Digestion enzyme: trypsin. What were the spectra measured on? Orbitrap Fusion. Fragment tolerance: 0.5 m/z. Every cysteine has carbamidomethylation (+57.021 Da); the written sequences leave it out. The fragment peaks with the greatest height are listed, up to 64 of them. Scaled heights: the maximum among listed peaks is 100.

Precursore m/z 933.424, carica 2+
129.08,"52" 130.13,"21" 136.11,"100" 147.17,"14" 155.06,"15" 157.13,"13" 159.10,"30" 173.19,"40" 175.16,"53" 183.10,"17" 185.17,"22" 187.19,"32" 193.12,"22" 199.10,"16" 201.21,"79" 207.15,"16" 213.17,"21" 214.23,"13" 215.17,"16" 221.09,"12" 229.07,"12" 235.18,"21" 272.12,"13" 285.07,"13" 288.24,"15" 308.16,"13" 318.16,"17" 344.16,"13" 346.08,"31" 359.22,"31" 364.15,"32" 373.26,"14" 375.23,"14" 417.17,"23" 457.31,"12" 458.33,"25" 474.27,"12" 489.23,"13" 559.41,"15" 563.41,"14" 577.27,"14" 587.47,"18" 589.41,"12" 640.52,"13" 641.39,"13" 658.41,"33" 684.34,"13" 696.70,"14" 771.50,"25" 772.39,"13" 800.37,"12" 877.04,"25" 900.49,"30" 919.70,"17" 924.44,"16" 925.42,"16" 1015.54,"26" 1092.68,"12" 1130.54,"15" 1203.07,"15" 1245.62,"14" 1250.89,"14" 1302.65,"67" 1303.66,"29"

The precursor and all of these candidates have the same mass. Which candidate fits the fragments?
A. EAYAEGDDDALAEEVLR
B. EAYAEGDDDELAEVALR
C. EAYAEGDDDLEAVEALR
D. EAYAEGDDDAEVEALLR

The peptide is EAYAEGDDDELAEVALR (B).

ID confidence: firm
What each peak is:
136.11  imm(Y)
157.13  y(1)-H2O
173.19  a(2)
175.16  y(1)
183.10  b(2)-H2O
201.21  b(2)
288.24  y(2)
346.08  b(3)-H2O
359.22  y(3)
364.15  b(3)
417.17  b(4)-H2O
458.33  y(4)
587.47  y(5)
641.39  y(6)-NH3
658.41  y(6)
771.50  y(7)
772.39  y(7) 13C
900.49  y(8)
924.44  parent-H2O^2
1015.54  y(9)
1130.54  y(10)
1245.62  y(11)
1302.65  y(12)
1303.66  y(12) 13C